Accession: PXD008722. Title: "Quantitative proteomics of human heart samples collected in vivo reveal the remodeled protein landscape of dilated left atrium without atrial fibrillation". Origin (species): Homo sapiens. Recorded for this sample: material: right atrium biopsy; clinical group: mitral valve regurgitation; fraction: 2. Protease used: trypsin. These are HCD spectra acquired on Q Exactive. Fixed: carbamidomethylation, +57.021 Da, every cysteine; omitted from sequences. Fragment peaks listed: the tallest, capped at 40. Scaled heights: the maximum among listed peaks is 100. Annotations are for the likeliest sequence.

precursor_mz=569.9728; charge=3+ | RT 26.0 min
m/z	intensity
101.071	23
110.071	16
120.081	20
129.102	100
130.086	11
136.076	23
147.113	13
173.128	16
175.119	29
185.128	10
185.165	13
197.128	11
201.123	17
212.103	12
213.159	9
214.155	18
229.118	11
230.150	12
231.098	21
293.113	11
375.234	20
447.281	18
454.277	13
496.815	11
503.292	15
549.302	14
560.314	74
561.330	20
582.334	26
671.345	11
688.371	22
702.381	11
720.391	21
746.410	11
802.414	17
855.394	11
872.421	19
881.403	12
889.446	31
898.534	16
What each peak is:
- 175.119: y1
- 375.234: y3
- 503.292: y4
- 560.314: y5
- 688.371: y6
- 802.414: y7
- 889.446: y8
- 720.391: b6
- 671.345: y6-NH3
- 872.421: y8-NH3
- 702.381: b6-H2O
- 101.071: Imm-Q
- 136.076: Imm-Y
Best candidate: VKYEVTVSNQGQSLR
Match confidence: 98%
Also possible: nothing close
Modifications: none; Formula: C73H122N22O25; Calculated monoisotopic mass: 1706.8951 Da; Precursor error: +0.8 ppm; Matched intensity: 40%; Bonds covered: 8 of 14; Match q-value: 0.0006; Protein: Integrin alpha-7 (ITGA7, Q13683); Location: 884-898; Order not fixed by the main ion series: V1-T6, S13-L14